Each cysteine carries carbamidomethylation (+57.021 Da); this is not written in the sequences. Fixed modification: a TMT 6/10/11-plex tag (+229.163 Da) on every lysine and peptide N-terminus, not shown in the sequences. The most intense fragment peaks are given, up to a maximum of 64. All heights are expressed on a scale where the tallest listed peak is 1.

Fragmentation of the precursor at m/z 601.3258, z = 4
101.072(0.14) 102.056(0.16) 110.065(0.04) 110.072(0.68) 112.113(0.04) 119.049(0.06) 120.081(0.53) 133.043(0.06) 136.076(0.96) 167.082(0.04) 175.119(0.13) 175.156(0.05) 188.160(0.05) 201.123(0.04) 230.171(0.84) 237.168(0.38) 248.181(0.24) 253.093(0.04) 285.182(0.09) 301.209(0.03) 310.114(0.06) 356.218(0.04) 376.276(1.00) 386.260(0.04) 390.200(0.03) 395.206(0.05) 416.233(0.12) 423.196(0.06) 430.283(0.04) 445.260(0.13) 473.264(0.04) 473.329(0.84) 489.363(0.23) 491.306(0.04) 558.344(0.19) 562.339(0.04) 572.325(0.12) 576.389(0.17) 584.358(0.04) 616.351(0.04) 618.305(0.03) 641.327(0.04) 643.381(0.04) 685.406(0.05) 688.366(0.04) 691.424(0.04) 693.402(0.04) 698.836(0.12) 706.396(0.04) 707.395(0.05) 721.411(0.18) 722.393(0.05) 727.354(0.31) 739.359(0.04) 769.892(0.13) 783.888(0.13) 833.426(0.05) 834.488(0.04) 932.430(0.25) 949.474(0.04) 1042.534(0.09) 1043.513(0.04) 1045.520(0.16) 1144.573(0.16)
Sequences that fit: {"CINAEDIVHN[Deamidated]GIVYTPK": 0.98}
Mods: deamidation on N10; Calculated monoisotopic mass: 2401.2717 Da; Explained intensity: 63%; Cleavages seen: 12 of 16; Residues whose order the peaks leave open: I2-A4, E5-D6, Y14-T15
Peaks accounted for: [(102.056, "imm E"), (110.072, "imm H"), (133.043, "imm C(cam)"), (136.076, "imm Y"), (230.171, "whole tag"), (237.168, "y2 2+"), (253.093, "internal-HN[Deamidated]"), (310.114, "internal-HN[Deamidated]G"), (376.276, "y1"), (390.200, "b1"), (423.196, "internal-HN[Deamidated]GI"), (473.329, "y2"), (641.327, "b9 2+"), (688.366, "b4"), (698.836, "b10 2+"), (727.354, "b11 2+"), (783.888, "b12 2+"), (833.426, "b13 2+"), (932.430, "b6"), (1045.520, "b7"), (1144.573, "b8")]

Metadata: The sample originates from Felis catus. Cleavage enzyme: trypsin. Analysis was carried out on Q Exactive.